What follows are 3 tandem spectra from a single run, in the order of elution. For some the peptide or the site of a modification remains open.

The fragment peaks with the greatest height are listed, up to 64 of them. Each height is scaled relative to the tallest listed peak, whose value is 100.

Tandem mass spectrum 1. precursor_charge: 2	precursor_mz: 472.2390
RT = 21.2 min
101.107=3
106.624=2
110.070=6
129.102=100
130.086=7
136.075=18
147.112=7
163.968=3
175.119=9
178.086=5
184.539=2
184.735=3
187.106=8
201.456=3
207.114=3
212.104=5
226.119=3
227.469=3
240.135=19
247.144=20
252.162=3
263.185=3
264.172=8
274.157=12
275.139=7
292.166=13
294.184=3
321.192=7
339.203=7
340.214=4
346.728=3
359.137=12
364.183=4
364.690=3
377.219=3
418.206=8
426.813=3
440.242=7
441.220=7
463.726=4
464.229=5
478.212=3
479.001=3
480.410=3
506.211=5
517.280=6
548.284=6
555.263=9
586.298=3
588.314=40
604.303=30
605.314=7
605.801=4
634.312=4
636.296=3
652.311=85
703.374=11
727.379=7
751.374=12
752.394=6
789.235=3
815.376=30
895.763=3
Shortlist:
* KYPNM[Oxidation]FK 99%
Mods: oxidation on M5
Chemical formula: C44H66N10O11S
What each peak is:
147.112,y1
294.184,y2
441.220,y3
555.263,y4
652.311,y5
815.376,y6
292.166,b2
129.102,y1-18
130.086,y1-17
377.219,y3-64
588.314,y5-64
751.374,y6-64
274.157,b2-18
275.139,b2-17
586.298,b5-64
101.107,a1
264.172,a2
440.242,parent-64(2+)
463.726,parent-17(2+)
359.137,PNM[Oxidation] internal
136.075,Y immonium

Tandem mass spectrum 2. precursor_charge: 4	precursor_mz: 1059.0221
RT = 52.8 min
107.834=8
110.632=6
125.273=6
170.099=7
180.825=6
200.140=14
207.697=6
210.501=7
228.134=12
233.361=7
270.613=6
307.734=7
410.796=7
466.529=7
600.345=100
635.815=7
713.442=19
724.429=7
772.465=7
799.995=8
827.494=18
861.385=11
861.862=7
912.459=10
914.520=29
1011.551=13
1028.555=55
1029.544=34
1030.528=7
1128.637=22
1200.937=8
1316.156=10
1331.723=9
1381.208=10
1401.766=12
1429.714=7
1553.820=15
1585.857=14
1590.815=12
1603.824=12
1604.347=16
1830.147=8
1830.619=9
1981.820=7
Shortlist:
* QVKDNENVVNEYSSELEKHQLYIDETVNSNIPTNLR at M+1 30%
* QVKDN[Deamidated]ENVVNEYSSELEKHQLYIDETVNSNIPTNLR 5%
* QVKDNENVVN[Deamidated]EYSSELEKHQLYIDETVNSNIPTNLR 5%
* QVKDNEN[Deamidated]VVNEYSSELEKHQLYIDETVNSNIPTNLR 5%
What each peak is under the best match:
600.345,y5
713.442,y6
827.494,y7
914.520,y8
1028.555,y9
1585.857,y14
1603.824,y27(2+)
228.134,b2
1429.714,b24-17(2+)
200.140,a2

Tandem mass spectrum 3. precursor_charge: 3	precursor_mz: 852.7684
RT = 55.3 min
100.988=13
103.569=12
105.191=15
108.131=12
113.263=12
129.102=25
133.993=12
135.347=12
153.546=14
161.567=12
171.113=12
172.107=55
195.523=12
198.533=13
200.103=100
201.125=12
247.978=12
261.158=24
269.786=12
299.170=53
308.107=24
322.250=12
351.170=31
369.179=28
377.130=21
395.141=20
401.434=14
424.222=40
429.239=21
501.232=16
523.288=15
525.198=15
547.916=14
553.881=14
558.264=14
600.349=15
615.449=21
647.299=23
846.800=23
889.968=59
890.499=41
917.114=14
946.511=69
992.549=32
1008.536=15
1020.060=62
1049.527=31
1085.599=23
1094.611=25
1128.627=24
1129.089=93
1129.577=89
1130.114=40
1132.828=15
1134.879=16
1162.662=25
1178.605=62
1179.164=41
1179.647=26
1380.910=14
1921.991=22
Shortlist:
* QAVSMFLGAVEEAKKEGGTVVYGGK at M+1 75%
* Q[Deamidated]AVSMFLGAVEEAKKEGGTVVYGGK 15%
Either deamidation, or the instrument picked a heavier isotope.
What each peak is under the best match:
261.158,y3
424.222,y4
523.288,y5
889.968,y18(2+)
946.511,y19(2+)
1020.060,y20(2+)
1129.089,y22(2+)
1178.605,y23(2+)
200.103,b2
299.170,b3
129.102,y1-18
369.179,b4-17
647.299,b6-17
172.107,a2
171.113,AV internal
201.125,TV internal

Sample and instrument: The biological source of the sample is Homo sapiens. Proteins were digested with trypsin. Fragmentation was carried out by HCD.